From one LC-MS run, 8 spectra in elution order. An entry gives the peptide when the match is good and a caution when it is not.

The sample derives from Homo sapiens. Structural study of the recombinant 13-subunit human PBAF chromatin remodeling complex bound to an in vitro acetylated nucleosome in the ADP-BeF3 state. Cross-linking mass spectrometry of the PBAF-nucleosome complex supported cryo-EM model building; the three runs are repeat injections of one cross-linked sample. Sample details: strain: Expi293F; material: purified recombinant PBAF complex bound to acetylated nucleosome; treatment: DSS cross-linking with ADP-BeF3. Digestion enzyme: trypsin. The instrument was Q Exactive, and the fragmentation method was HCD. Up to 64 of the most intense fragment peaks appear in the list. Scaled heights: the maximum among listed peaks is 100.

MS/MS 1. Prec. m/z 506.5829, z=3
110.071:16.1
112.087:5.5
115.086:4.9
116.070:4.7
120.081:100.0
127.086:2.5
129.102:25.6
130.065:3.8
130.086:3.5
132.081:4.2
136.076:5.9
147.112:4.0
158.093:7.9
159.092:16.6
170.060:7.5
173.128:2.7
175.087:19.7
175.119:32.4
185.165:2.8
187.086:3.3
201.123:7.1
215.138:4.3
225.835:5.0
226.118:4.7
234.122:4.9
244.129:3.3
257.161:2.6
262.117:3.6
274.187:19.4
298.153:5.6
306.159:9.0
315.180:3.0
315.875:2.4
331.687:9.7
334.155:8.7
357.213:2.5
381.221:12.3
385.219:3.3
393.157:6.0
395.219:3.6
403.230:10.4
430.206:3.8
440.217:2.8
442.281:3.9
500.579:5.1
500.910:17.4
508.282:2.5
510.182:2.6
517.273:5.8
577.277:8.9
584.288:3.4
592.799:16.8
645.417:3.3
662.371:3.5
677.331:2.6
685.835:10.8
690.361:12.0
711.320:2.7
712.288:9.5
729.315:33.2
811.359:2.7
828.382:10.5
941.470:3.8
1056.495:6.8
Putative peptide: FWKDIVD[-18.0106]DNEVR
Confidence in the match: low
Lower-ranked matches: FWKDIVDD[-18.0106]NEVR, low
The fragments leave the site open.
Protein's organism: Homo sapiens
Peak annotations (top candidate):
* 112.087 = immonium R-NH3
* 120.081 = immonium F
* 158.093 = y1-NH3
* 159.092 = immonium W
* 175.119 = y1
* 244.129 = internal KD
* 257.161 = y2-NH3
* 274.187 = y2
* 306.159 = a2
* 315.180 = internal WK
* 334.155 = b2
* 357.213 = internal KDI
* 385.219 = y3-H2O
* 395.219 = b6²⁺
* 403.230 = y3
* 430.206 = internal WKD
* 500.579 = prec-H2O³⁺
* 500.910 = prec-NH3³⁺
* 517.273 = y4
* 577.277 = b4
* 584.288 = y10-NH3²⁺
* 592.799 = y10²⁺
* 677.331 = y11-NH3²⁺
* 685.835 = y11²⁺
* 690.361 = b5
* 712.288 = y6-NH3
* 729.315 = y6
* 811.359 = y7-NH3
* 828.382 = y7
* 941.470 = y8
* 1056.495 = y9

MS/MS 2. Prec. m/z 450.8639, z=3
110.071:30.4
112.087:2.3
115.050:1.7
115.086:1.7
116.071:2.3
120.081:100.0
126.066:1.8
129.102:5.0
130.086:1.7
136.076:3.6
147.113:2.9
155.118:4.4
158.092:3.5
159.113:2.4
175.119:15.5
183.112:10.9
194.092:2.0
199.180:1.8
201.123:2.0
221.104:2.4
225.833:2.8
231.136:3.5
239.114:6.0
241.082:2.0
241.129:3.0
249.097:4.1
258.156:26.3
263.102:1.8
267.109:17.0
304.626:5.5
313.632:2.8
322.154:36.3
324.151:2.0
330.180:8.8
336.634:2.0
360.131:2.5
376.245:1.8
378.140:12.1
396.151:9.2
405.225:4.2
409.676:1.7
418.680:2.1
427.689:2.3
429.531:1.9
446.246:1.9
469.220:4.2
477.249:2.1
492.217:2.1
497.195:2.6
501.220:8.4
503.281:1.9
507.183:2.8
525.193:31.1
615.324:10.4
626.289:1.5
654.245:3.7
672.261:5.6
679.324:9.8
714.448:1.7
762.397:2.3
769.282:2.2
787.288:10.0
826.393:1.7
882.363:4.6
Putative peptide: HEEEFD[-18.0106]LFM[+15.9949]R
Confidence in the match: medium
Peak annotations:
* 110.071 = immonium H
* 112.087 = immonium R-NH3
* 120.081 = immonium F
* 158.092 = y1-NH3
* 175.119 = y1
* 239.114 = a2
* 249.097 = b2-H2O
* 258.156 = y2-CH4SO
* 263.102 = b4²⁺
* 267.109 = b2
* 322.154 = y2
* 336.634 = b5²⁺
* 378.140 = b3-H2O
* 396.151 = b3
* 405.225 = y3-CH4SO
* 429.531 = prec-CH4SO³⁺
* 469.220 = y3
* 497.195 = a4
* 507.183 = b4-H2O
* 525.193 = b4
* 615.324 = y5-CH4SO
* 654.245 = b5-H2O
* 672.261 = b5
* 679.324 = y5
* 762.397 = y6-CH4SO
* 769.282 = b6
* 826.393 = y6
* 882.363 = b7

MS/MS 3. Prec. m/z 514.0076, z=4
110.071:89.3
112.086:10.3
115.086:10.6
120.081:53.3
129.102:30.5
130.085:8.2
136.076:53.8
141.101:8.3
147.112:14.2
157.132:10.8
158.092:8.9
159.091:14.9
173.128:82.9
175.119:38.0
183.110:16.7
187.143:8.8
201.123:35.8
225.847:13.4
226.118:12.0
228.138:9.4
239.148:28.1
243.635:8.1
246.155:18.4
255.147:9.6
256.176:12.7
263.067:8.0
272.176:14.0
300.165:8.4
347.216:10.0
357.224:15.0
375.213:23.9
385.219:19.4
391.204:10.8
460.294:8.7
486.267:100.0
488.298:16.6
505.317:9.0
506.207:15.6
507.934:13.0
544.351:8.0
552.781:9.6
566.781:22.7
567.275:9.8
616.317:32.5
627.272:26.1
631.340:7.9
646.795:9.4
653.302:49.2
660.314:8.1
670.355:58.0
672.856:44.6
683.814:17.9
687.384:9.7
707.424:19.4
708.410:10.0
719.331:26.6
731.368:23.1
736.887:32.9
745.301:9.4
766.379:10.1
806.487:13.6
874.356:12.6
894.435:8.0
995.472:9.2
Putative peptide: RAFLQAILEHEEQD[-18.0106]ESR
Confidence in the match: very low
Lower-ranked matches: RAFLQAILEHEEQDES[-18.0106]R, very low; RAFLQAILEHEE[-18.0106]QDESR, very low; RAFLQAILEHEEQDE[-18.0106]SR, very low
The fragments leave the site open.
Protein's organism: Homo sapiens
Peak annotations (top candidate):
* 110.071 = immonium H
* 112.086 = immonium R-NH3
* 120.081 = immonium F
* 158.092 = y1-NH3
* 175.119 = y1
* 300.165 = b5-NH3²⁺
* 347.216 = a3
* 375.213 = b3
* 488.298 = b4
* 506.207 = y8²⁺
* 627.272 = y10²⁺
* 683.814 = y11²⁺
* 687.384 = b6
* 719.331 = y12²⁺
* 745.301 = y6
* 874.356 = y7

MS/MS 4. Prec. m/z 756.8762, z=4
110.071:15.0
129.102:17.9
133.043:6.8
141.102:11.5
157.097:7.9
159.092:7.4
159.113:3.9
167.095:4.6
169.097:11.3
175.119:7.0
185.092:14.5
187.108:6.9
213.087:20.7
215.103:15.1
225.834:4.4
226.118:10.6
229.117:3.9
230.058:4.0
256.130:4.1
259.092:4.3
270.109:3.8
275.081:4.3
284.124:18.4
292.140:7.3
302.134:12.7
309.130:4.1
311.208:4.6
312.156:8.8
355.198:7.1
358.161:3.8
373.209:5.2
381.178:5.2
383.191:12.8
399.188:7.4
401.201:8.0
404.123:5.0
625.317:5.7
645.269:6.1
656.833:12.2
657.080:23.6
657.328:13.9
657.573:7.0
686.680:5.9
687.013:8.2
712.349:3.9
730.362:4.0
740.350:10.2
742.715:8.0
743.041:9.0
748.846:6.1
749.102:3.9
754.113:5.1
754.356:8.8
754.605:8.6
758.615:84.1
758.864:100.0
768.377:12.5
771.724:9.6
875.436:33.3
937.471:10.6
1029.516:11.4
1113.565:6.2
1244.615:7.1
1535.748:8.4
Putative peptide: VDSVPDVSPAPSPAGIPH[+57.0215]GSQTIGNHFQR
Confidence in the match: very low
Lower-ranked matches: VDSVPDVSPAPSPAGIPHGSQTIGNH[+57.0215]FQR, very low
The fragments leave the site open.
Peak annotations (top candidate):
* 110.071 = immonium H
* 175.119 = y1
* 187.108 = a2
* 215.103 = b2
* 226.118 = internal PAG
* 256.130 = internal SPA
* 284.124 = b3-H2O
* 302.134 = b3
* 309.130 = internal GNH
* 312.156 = internal VPD
* 355.198 = internal VSPA
* 373.209 = a4
* 383.191 = b4-H2O
* 399.188 = internal DSVP
* 401.201 = b4
* 625.317 = y17³⁺
* 686.680 = y19³⁺
* 687.013 = y19³⁺ isotope
* 712.349 = b7
* 742.715 = y21³⁺
* 768.377 = y13²⁺
* 771.724 = y22³⁺
* 875.436 = y25³⁺
* 937.471 = y17²⁺
* 1029.516 = y19²⁺
* 1113.565 = y21²⁺
* 1244.615 = y11
* 1535.748 = y13

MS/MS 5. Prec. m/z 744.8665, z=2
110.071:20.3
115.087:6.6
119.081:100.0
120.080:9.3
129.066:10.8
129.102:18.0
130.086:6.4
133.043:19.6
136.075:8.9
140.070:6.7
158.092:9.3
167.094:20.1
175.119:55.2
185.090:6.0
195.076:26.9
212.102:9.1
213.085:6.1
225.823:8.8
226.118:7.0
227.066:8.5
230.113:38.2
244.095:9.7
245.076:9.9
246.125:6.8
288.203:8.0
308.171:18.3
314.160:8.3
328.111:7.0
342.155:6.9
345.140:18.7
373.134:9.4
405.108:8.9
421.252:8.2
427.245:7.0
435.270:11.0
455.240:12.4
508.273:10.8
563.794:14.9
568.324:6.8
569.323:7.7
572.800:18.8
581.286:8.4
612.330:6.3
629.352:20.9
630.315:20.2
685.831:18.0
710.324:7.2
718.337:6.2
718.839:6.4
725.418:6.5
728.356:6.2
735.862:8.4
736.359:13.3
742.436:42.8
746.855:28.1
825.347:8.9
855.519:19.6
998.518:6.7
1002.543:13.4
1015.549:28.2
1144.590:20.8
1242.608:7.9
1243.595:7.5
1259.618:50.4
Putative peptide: TQDEC[+57.0215]ILH[+57.0215]FLR
Confidence in the match: fairly high
Mods: carbamidomethylation on C5 and carbamidomethylation on H8
Calculated monoisotopic mass: 1487.7191 Da
Backbone bonds with an ion: 9 of 10
Residues the ladder does not order: T1-Q2
Peak annotations:
* 110.071 = immonium H
* 120.080 = immonium F
* 133.043 = immonium C(cam)
* 158.092 = y1-NH3
* 175.119 = y1
* 212.102 = b2-H2O
* 213.085 = b2-NH3
* 227.066 = internal DE-H2O
* 230.113 = b2
* 245.076 = internal DE
* 288.203 = y2
* 308.171 = internal LH[+57.0215]
* 314.160 = internal H[+57.0215]F-CO
* 328.111 = b3-NH3
* 342.155 = internal H[+57.0215]F
* 345.140 = b3
* 373.134 = internal QDE
* 405.108 = internal DEC[+57.0215]
* 421.252 = internal ILH[+57.0215]
* 435.270 = y3
* 455.240 = internal LH[+57.0215]F
* 508.273 = y7²⁺
* 563.794 = y8-H2O²⁺
* 568.324 = internal ILH[+57.0215]F
* 572.800 = y8²⁺
* 581.286 = internal C[+57.0215]ILH[+57.0215]
* 612.330 = y4-NH3
* 629.352 = y4
* 630.315 = y9²⁺
* 685.831 = y10-NH3²⁺
* 735.862 = prec-H2O²⁺
* 736.359 = prec-NH3²⁺
* 742.436 = y5
* 855.519 = y6
* 998.518 = y7-NH3
* 1015.549 = y7
* 1144.590 = y8
* 1259.618 = y9

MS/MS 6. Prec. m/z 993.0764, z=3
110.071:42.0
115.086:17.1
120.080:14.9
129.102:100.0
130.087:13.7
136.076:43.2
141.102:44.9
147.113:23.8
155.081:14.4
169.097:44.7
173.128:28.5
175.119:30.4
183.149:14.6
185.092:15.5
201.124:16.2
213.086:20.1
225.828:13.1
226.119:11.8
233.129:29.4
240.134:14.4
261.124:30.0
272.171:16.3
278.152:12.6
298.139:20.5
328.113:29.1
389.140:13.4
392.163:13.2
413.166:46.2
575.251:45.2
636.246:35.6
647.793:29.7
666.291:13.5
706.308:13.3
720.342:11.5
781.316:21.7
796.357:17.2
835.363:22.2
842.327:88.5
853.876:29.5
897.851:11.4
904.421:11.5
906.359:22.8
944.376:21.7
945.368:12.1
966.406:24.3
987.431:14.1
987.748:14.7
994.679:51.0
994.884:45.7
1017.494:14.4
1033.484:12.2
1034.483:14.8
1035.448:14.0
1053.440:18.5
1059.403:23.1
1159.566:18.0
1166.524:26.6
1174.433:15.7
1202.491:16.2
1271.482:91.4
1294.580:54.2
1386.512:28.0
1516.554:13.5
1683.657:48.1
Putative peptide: MEKGEPYMSIQPAEDPDDYDD[-18.0106]GFSMK
Confidence in the match: low
Lower-ranked matches: MEKGEPYMSIQPAEDPDDYDDGFS[-18.0106]MK, low
The fragments leave the site open.
Protein's organism: Homo sapiens
Peak annotations (top candidate):
* 120.080 = immonium F
* 129.102 = y1-H2O
* 130.087 = y1-NH3
* 136.076 = immonium Y
* 141.102 = internal PA-CO
* 147.113 = y1
* 169.097 = internal PA
* 173.128 = internal SI-CO
* 185.092 = internal DP-CO
* 201.124 = internal SI
* 213.086 = internal DP
* 226.119 = internal QP
* 261.124 = y2-NH3
* 278.152 = y2
* 298.139 = internal PAE
* 328.113 = internal DPD
* 392.163 = internal PYM
* 413.166 = internal PAED
* 575.251 = b5
* 636.246 = y11²⁺
* 647.793 = b11²⁺
* 666.291 = y6
* 720.342 = internal PYMSIQ
* 781.316 = y7
* 796.357 = b14²⁺
* 835.363 = b7
* 842.327 = y15²⁺
* 853.876 = b15²⁺
* 897.851 = y16-NH3²⁺
* 906.359 = y16²⁺
* 944.376 = y8
* 966.406 = b8
* 1053.440 = b9
* 1059.403 = y9
* 1166.524 = b10
* 1174.433 = y10
* 1271.482 = y11
* 1294.580 = b11
* 1386.512 = y12
* 1683.657 = y15

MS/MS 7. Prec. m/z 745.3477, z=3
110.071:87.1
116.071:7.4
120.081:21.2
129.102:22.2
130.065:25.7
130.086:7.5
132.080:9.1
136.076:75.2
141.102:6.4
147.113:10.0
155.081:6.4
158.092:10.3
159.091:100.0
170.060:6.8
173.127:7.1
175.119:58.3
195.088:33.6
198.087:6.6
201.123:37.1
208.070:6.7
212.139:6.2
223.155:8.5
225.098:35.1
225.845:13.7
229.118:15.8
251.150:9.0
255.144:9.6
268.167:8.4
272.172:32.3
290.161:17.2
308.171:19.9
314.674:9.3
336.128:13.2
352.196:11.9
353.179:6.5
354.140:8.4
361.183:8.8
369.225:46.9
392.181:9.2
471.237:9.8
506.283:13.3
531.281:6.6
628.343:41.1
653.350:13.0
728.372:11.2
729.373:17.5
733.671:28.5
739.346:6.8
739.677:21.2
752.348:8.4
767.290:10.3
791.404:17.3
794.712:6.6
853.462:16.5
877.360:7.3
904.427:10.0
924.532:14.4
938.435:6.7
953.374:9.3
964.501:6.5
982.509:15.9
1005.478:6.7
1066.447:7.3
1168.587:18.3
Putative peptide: SHEGT[-18.0106]SGEWIWESLFHPPR
Confidence in the match: very low
Lower-ranked matches: SHEGTS[-18.0106]GEWIWESLFHPPR, very low; SHEGTSGE[-18.0106]WIWESLFHPPR, very low; SHE[-18.0106]GTSGEWIWESLFHPPR, very low
The fragments leave the site open.
Protein's organism: Homo sapiens
Peak annotations (top candidate):
* 110.071 = immonium H
* 120.081 = immonium F
* 158.092 = y1-NH3
* 159.091 = immonium W
* 173.127 = internal SL-CO
* 175.119 = y1
* 201.123 = internal SL
* 225.098 = b2
* 255.144 = y2-NH3
* 272.172 = y2
* 336.128 = b3-H2O
* 352.196 = y3-NH3
* 354.140 = b3
* 369.225 = y3
* 506.283 = y4
* 653.350 = y5
* 739.346 = prec-H2O³⁺
* 739.677 = prec-NH3³⁺
* 767.290 = b8
* 853.462 = y7
* 953.374 = b9
* 964.501 = y8-H2O
* 982.509 = y8
* 1005.478 = y17²⁺
* 1168.587 = y9

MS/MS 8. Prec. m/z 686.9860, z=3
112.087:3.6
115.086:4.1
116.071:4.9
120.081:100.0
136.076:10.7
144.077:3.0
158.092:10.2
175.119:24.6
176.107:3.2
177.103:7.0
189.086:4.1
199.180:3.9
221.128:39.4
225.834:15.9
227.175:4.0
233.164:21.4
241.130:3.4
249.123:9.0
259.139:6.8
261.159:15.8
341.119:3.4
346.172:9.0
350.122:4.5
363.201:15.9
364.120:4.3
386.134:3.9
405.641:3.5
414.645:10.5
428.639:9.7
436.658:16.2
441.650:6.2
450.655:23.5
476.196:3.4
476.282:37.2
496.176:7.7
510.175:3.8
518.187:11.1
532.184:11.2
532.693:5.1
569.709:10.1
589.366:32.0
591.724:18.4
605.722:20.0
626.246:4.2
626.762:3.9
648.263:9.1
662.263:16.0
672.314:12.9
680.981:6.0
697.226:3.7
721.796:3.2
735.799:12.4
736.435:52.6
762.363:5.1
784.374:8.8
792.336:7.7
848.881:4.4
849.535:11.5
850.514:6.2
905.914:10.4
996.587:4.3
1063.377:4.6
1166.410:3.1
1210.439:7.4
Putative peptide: TFNEPGSEYFIFLLSTR and a calcium ion in place of two protons (+37.947 Da), position not fixed by the fragments
Confidence in the match: fairly high
Protein's organism: Homo sapiens
Peak annotations:
* 112.087 = immonium R-NH3
* 120.081 = immonium F
* 136.076 = immonium Y
* 158.092 = y1-NH3
* 175.119 = y1
* 189.086 = internal ST
* 199.180 = internal LL-CO
* 221.128 = a2
* 227.175 = internal LL
* 233.164 = internal FI-CO
* 249.123 = b2
* 259.139 = y2-NH3
* 261.159 = internal FI
* 346.172 = y3-NH3
* 363.201 = y3
* 476.282 = y4
* 589.366 = y5
* 680.981 = prec-H2O³⁺
* 736.435 = y6
* 784.374 = y13²⁺
* 905.914 = y15²⁺
* 996.587 = y8
* 1063.377 = b9
* 1210.439 = b10